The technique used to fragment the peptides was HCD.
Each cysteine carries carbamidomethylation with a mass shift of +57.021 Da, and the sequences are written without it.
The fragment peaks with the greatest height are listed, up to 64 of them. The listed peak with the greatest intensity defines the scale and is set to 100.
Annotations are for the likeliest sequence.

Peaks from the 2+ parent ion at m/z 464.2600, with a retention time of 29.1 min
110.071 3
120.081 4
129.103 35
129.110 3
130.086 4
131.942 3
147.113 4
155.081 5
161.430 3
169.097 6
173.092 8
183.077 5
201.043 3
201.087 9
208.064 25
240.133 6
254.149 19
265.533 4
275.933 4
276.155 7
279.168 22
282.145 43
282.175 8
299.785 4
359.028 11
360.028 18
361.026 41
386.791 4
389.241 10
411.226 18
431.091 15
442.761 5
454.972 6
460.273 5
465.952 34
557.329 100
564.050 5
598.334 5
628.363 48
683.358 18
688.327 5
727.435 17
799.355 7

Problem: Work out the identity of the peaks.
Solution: 147.113 -> y1 | 276.155 -> y2 | 389.241 -> y3 | 460.273 -> y4 | 557.329 -> y5 | 279.168 -> y5(2+) | 628.363 -> y6 | 727.435 -> y7 | 201.087 -> b2 | 129.103 -> y1-H2O | 130.086 -> y1-NH3 | 183.077 -> b2-H2O | 282.145 -> b3-H2O | 173.092 -> a2 | 169.097 -> internal-AP | 240.133 -> internal-APA | 411.226 -> internal-PAIE

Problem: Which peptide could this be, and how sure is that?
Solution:
- EAVAPAIEK - 99%

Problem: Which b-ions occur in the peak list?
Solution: b2.

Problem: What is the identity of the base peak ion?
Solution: m/z 557.329: y5, the last 5 residues (PAIEK), charge 1+.

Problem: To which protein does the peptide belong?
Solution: Large ribosomal subunit protein mL41 (MRPL41, Q8IXM3), residues 94 to 102.